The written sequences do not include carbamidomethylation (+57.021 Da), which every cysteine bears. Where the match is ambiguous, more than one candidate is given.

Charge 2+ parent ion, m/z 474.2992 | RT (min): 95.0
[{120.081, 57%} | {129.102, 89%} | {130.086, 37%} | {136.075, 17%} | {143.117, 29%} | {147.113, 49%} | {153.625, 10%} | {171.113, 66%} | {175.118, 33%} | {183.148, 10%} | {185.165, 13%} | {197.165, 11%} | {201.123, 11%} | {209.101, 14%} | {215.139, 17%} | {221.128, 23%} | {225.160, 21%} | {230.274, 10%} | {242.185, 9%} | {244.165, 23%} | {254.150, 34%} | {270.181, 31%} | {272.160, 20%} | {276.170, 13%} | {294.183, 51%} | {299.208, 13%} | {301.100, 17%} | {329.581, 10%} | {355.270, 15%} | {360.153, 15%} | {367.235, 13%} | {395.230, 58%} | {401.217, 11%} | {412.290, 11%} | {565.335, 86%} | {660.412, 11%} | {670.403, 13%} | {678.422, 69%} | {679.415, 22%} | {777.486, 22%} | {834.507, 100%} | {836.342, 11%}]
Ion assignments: {"120.081": "Imm-F", "129.102": "y1-H2O", "130.086": "y1-NH3", "143.117": "a2", "147.113": "y1", "171.113": "b2", "215.139": "internal-LT", "242.185": "a3", "254.150": "internal-GLT-H2O", "270.181": "b3", "272.160": "internal-GLT", "276.170": "y2-H2O", "294.183": "y2", "395.230": "y3", "565.335": "y5", "660.412": "y6-H2O", "678.422": "y6", "777.486": "y7", "834.507": "y8"}
Best hit: IGVLGLTFK
How sure: 95%
Close rivals: none
Modifications: none; Calculated mass: 946.5852 Da; Matched intensity: 71%; Bonds covered: 7 of 8; Observed mass: 946.584 Da; Order taken from the database: G5-L6

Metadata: Sample conditions: organism: Clostridium kluyveri-dominated enrichment culture; material: cell pellet; medium: mineral medium. Protein digestion was performed with trypsin. Note that the data were acquired on Q Exactive with HCD fragmentation.